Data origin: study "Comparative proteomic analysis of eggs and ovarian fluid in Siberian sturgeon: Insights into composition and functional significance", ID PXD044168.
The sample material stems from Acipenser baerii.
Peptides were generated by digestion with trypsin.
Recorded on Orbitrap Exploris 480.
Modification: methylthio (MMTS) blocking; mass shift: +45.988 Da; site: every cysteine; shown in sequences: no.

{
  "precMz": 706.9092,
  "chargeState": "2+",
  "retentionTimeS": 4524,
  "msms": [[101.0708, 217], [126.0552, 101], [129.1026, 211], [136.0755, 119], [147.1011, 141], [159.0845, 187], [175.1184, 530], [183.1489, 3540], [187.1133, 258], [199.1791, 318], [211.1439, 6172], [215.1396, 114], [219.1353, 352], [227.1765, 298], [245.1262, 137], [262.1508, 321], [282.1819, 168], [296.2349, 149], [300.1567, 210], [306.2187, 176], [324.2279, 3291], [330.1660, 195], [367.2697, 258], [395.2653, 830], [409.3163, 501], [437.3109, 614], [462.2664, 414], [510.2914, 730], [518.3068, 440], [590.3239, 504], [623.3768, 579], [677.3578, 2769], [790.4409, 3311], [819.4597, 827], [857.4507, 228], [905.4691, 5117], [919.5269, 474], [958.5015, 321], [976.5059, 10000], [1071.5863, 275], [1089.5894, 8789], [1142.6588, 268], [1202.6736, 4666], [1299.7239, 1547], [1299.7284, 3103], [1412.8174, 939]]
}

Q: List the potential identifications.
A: IPLLADLSQSISR
Estimated confidence: 99%

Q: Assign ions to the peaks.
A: 101.0708 = imm. Q, 175.1184 = y(1), 183.1489 = a(2), 199.1791 = internal LL-CO, 211.1439 = b(2), 227.1765 = internal LL, 245.1262 = y(2)-NH3, 262.1508 = y(2), 296.2349 = a(3), 300.1567 = internal LAD, 306.2187 = b(3)-H2O, 324.2279 = b(3), 395.2653 = internal PLLA, 409.3163 = a(4), 437.3109 = b(4), 462.2664 = y(4), 510.2914 = internal PLLAD, 590.3239 = y(5), 623.3768 = b(6), 677.3578 = y(6), 790.4409 = y(7), 905.4691 = y(8), 958.5015 = y(9)-H2O, 976.5059 = y(9), 1071.5863 = y(10)-H2O, 1089.5894 = y(10), 1202.6736 = y(11), 1299.7284 = y(12), 1412.8174 = precursor

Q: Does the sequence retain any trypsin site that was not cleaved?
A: None.

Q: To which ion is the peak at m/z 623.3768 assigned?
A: The ion observed at m/z 623.3768 is b(6). It represents the first 6 residues (IPLLAD), charge 1+.

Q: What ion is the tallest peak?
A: m/z 976.5059 = y(9); the last 9 residues (ADLSQSISR), charge 1+.